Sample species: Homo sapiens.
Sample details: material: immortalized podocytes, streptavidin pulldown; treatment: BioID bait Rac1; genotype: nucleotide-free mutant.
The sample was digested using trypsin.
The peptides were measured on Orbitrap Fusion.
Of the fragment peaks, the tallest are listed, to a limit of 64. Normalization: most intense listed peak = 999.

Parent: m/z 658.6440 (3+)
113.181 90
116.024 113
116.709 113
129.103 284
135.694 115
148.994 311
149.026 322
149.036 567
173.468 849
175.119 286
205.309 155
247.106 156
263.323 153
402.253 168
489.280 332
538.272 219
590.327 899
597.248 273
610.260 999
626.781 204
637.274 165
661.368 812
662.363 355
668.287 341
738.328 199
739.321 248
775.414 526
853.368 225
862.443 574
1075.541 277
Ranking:
1. QYNHAAANQNSNATSNIR | 90%
Mods: none
Elemental formula: C79H124N30O30
Monoisotopic mass: 1972.9100 Da
Share of listed intensity explained: 47%
Bond coverage: 7 of 17
Protein match: USP6 N-terminal-like protein (USP6NL, Q92738)
Protein positions: 463-480
Species: Homo sapiens
Order not shown by the fragments: Q1-N10, N16-I17
Fragment ions:
ion	m/z
y1	175.119
y3	402.253
y4	489.280
y5	590.327
b5-NH3	597.248
y6	661.368
b6-NH3	668.287
b7-H2O	738.328
b7-NH3	739.321
y7	775.414
b8-NH3	853.368
y8	862.443